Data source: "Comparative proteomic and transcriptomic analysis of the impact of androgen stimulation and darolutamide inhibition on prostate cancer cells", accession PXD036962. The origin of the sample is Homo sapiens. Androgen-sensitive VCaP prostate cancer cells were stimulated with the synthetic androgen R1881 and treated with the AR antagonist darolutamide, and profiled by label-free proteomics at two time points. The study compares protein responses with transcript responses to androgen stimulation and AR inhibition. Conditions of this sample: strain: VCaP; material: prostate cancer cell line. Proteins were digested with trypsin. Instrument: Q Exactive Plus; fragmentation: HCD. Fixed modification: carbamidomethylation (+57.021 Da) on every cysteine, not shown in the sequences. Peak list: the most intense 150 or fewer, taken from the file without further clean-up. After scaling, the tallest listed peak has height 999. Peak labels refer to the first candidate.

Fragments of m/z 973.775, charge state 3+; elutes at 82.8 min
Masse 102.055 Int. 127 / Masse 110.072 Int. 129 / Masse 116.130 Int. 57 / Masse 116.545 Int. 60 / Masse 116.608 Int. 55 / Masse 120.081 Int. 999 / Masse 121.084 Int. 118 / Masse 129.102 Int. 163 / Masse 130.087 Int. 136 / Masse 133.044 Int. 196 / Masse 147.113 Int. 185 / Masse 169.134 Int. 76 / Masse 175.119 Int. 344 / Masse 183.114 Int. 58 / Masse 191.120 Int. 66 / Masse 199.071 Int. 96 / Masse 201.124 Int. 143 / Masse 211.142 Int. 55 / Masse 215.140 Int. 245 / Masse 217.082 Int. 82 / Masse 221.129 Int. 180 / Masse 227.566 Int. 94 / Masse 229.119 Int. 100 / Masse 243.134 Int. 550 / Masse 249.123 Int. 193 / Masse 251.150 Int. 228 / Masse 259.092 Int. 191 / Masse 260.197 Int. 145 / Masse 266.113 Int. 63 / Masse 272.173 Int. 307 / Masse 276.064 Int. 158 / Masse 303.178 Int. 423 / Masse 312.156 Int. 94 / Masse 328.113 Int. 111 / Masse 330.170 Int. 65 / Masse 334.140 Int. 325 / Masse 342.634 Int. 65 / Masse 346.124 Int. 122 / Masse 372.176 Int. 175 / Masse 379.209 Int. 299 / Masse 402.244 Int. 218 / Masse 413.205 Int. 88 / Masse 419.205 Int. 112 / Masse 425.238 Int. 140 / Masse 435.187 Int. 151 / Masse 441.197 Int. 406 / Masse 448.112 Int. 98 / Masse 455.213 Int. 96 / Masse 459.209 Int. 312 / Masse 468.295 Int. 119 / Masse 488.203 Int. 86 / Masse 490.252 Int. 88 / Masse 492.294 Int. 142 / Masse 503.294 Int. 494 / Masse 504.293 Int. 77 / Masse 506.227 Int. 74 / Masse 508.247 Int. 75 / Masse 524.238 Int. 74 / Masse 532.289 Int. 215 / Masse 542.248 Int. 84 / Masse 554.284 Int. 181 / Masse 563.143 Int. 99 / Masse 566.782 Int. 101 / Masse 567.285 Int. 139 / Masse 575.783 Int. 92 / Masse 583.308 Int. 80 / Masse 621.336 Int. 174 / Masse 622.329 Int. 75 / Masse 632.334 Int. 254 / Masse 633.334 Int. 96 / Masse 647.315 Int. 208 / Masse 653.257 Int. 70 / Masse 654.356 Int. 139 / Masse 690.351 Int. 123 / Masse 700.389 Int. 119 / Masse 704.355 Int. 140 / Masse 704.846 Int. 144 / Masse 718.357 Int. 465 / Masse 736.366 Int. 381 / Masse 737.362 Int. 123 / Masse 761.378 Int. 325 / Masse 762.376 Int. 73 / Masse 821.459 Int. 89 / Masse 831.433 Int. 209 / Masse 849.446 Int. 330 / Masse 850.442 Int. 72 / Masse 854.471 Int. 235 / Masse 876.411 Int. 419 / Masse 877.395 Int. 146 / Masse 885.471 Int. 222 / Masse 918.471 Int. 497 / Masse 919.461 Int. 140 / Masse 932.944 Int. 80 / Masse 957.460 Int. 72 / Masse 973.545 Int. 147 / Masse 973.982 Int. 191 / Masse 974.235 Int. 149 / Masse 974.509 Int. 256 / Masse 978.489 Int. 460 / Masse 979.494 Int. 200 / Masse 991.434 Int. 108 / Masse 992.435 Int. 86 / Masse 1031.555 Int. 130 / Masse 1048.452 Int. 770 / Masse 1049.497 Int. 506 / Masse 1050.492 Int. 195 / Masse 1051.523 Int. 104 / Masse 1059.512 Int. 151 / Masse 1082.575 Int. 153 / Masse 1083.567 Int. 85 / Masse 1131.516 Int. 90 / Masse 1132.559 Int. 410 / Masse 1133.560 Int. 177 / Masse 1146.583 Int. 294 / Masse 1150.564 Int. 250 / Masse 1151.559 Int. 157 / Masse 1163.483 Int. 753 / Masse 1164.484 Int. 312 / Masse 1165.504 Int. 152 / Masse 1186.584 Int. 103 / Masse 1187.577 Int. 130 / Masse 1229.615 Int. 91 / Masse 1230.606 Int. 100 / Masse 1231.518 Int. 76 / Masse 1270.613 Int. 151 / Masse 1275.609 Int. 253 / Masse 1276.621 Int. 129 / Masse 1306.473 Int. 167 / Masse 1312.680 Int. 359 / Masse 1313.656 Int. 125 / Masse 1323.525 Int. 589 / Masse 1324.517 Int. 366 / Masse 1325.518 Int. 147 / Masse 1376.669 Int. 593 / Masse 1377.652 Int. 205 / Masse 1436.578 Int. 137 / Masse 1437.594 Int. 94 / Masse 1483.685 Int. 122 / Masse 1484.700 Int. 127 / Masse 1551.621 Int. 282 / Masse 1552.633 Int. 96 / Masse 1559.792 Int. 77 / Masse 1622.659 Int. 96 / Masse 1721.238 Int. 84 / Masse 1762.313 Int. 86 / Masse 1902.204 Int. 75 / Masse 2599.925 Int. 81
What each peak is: y1 +R = 175.119, y2 +Q = 303.178, y3 +V = 402.244, y4 +T = 503.294, y5 +E = 632.334, y6 +E = 761.378, y7 +D = 876.411, y8 +D = 991.434, y9 +G = 1048.452, y10 +D = 1163.483, y11 +C = 1323.525, y13 +DL = 1551.621, y14 +A = 1622.659, b2 +IH = 251.150, b3 +Q = 379.209, b4 +L = 492.294, b5 +E = 621.336, b6 +D = 736.366, b7 +L = 849.446, b8 +E = 978.489, b10 +AT = 1150.564, y11-NH3 = 1306.473, y11-H2O²⁺ = 653.257, b6-H2O = 718.357, b7-H2O = 831.433, b10-H2O = 1132.559, b10-H2O²⁺ = 566.782, internal TV-H2O = 183.114, internal TV = 201.124, internal TF-CO = 221.129, internal DL = 229.119, internal TF = 249.123, internal EE = 259.092, internal CD = 276.064, internal FAD = 334.140, internal TFAD = 435.187, internal CDGD = 448.112, imm(E) = 102.055, imm(H) = 110.072, imm(F) = 120.081, imm(C(cam)) = 133.044, imm(F) 13C = 121.084, y4 13C = 504.293, b10-H2O²⁺ 13C = 567.285, y5 13C = 633.334, b6 13C = 737.362, y6 13C = 762.376, b7 13C = 850.442, b8 13C = 979.494, y8 13C = 992.435, b10-H2O 13C = 1133.560, b10 13C = 1151.559, y10 13C = 1164.484, y11 13C = 1324.517, y11 13C2 = 1325.518, y13 13C = 1552.633
Candidate peptides:
#1 IHQLEDLEATFADLCDGDDEETVQR 99%
Cleavages seen: 21 of 24
Organism: Homo sapiens
Observed mass: 2918.303 Da
Stretches of unproven order: I1-H2, A9-T10, D13-L14
Likely co-fragmented peptide: IEESITEDLSLADLM(ox)PR (2+), giving b2 = 243.134, y2 = 272.173, b3 = 372.176, y3 = 419.205, b4 = 459.209, y4 = 532.289, y5 = 647.315, y8 = 918.471, y9 = 1031.555, y10 = 1146.583, b11 = 1230.606, y12 = 1376.669